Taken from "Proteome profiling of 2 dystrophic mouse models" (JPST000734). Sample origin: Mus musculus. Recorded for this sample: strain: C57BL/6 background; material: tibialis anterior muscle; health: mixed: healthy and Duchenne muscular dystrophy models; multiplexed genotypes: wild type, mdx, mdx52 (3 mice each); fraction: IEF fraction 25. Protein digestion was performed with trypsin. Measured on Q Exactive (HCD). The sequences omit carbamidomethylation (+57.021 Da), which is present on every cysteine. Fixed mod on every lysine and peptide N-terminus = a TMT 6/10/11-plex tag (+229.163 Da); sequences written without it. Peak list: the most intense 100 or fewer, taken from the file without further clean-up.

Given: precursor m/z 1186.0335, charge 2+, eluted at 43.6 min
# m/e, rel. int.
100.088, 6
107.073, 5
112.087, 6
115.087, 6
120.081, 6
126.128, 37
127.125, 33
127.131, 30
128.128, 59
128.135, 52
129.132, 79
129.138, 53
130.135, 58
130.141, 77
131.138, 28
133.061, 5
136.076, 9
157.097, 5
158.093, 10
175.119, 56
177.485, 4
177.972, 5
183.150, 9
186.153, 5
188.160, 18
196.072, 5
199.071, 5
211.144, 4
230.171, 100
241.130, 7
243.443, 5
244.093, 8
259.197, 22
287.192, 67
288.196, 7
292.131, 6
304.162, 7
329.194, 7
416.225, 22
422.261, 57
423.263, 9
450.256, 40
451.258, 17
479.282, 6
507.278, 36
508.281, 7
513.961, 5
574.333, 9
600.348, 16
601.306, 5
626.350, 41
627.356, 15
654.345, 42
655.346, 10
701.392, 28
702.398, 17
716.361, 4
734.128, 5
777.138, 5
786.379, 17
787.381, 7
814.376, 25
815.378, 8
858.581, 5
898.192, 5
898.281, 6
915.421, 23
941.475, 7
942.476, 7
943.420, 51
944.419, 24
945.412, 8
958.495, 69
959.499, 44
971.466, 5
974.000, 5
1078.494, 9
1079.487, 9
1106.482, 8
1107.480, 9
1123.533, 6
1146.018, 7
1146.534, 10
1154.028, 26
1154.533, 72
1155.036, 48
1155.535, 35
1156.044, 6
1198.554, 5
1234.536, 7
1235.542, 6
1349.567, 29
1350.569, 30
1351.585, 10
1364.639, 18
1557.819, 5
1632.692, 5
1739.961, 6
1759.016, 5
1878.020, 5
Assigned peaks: 112.087 is imm. R-NH3, 120.081 is imm. F, 126.128 is tag reporter, 127.125 is tag reporter, 127.131 is tag reporter, 128.128 is tag reporter, 128.135 is tag reporter, 129.132 is tag reporter, 129.138 is tag reporter, 130.135 is tag reporter, 130.141 is tag reporter, 131.138 is tag reporter, 136.076 is imm. Y, 158.093 is y1-NH3, 175.119 is y1, 230.171 is cleaved tag, 259.197 is a1, 287.192 is b1, 288.196 is b1 isotope, 329.194 is y3-CH4SO, 416.225 is y4-CH4SO, 422.261 is a2, 423.263 is a2 isotope, 450.256 is b2, 451.258 is b2 isotope, 479.282 is a3, 507.278 is b3, 508.281 is b3 isotope, 600.348 is y6-CH4SO, 626.350 is a4, 627.356 is a4 isotope, 654.345 is b4, 655.346 is b4 isotope, 701.392 is y7-CH4SO, 702.398 is y7-CH4SO isotope, 786.379 is a5, 787.381 is a5 isotope, 814.376 is b5, 815.378 is b5 isotope, 915.421 is a6, 943.420 is b6, 944.419 is b6 isotope, 958.495 is y9-CH4SO, 959.499 is y9-CH4SO isotope, 1078.494 is a7, 1106.482 is b7, 1107.480 is b7 isotope, 1154.028 is p-CH4SO++, 1234.536 is b8, 1235.542 is b8 isotope, 1349.567 is b9, 1350.569 is b9 isotope, 1364.639 is y12-CH4SO
Interpretation: GYGFCEYQDQETALSAM(ox)R
Match probability: 0.99
Not ruled out: none
Monoisotopic mass: 2370.0459 Da | Error: +2.7 ppm | Explained intensity: 78% | Backbone bonds with an ion: 10 of 17 | Measured neutral mass: 2370.052 Da | Order not shown by the fragments: Q10-M17